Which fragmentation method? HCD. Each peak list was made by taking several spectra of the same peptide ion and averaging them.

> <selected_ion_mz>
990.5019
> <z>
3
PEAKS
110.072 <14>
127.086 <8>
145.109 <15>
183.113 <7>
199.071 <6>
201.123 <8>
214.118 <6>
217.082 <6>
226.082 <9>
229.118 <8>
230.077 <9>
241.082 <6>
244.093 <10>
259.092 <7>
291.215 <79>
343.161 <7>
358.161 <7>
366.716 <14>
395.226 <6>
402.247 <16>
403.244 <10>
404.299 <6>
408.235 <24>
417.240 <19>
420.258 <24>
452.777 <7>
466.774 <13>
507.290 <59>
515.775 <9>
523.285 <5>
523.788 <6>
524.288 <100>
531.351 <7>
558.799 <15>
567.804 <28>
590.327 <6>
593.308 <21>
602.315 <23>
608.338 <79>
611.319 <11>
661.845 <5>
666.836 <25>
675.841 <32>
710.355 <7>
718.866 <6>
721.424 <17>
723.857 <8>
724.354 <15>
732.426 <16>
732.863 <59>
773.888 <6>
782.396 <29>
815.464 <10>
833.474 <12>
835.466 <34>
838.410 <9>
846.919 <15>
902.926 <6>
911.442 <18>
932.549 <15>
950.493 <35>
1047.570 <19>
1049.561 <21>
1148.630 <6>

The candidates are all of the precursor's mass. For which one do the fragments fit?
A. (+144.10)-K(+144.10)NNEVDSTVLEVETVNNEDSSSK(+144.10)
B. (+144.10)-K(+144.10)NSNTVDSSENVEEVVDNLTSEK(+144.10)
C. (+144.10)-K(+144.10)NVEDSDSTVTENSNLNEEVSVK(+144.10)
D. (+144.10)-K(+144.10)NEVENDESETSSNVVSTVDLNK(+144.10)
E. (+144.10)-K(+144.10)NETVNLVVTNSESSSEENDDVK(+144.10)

(+144.10)-K(+144.10)NSNTVDSSENVEEVVDNLTSEK(+144.10), labeled B.

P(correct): 99%
Peak identities: cleaved tag at 145.109, int TV-H2O at 183.113, int SE-H2O at 199.071, int TV at 201.123, int NV at 214.118, int SE at 217.082, int EN-H2O at 226.082, int VE at 229.118, int DN at 230.077, int EE-H2O at 241.082, int EN at 244.093, int EE at 259.092, y1 at 291.215, int ENV at 343.161, int VEE at 358.161, b4(2+) at 366.716, y2-H2O at 402.247, b5-H2O(2+) at 408.235, b5(2+) at 417.240, y2 at 420.258, b6(2+) at 466.774, y3 at 507.290, b7-NH3(2+) at 515.775, b7(2+) at 524.288, b2 at 531.351, b8-H2O(2+) at 558.799, b8(2+) at 567.804, y4-H2O at 590.327, b9-H2O(2+) at 602.315, y4 at 608.338, b9(2+) at 611.319, b10-H2O(2+) at 666.836, b10(2+) at 675.841, y5 at 721.424, b11-H2O(2+) at 723.857, b11-NH3(2+) at 724.354, b4 at 732.426, b11(2+) at 732.863, b12-NH3(2+) at 773.888, b12(2+) at 782.396, b5-H2O at 815.464, b5 at 833.474, y6 at 835.466, b13-NH3(2+) at 838.410, b13(2+) at 846.919, b14-NH3(2+) at 902.926, b14(2+) at 911.442, b6 at 932.549, y7 at 950.493, b7 at 1047.570, y8 at 1049.561, y9 at 1148.630